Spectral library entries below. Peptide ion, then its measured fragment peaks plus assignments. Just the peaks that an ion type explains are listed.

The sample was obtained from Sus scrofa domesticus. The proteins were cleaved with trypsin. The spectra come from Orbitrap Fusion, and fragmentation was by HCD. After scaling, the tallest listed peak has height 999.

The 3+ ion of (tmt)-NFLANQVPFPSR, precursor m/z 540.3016
120.081 109 [Imm-F]
175.119 185 [y1]
186.087 76 [internal AN]
230.170 222 [cleaved tag]
243.108 51 [internal NQ]
245.126 88 [y2-NH3]
299.171 54 [internal LAN]
342.177 278 [y3-NH3]
344.213 190 [b1]
359.203 258 [y3]
463.286 130 [a2]
491.281 660 [b2]
506.271 78 [y4]
576.370 85 [a3]
603.324 999 [y5]
604.365 427 [b3]
675.401 429 [b4]
702.392 51 [y6]
789.444 213 [b5]
889.507 49 [a6]
900.476 46 [b6-NH3]
917.501 125 [b6]
Estimated confidence: 99%

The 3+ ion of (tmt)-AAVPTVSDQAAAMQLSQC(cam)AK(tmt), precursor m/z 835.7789
230.170 999 [cleaved tag]
260.106 113 [internal MQ]
331.124 246 [internal SDQ]
372.244 161 [b2]
376.275 754 [y1]
447.313 334 [y2]
471.312 877 [b3]
607.342 400 [y3]
651.402 234 [b5-H2O]
669.412 350 [b5]
718.374 103 [y4-NH3]
735.400 202 [y4]
768.480 569 [b6]
822.432 688 [y5]
855.510 114 [b7]
935.516 307 [y6]
970.536 175 [b8]
1063.573 182 [y7]
1194.607 120 [y8]
Estimated confidence: 99%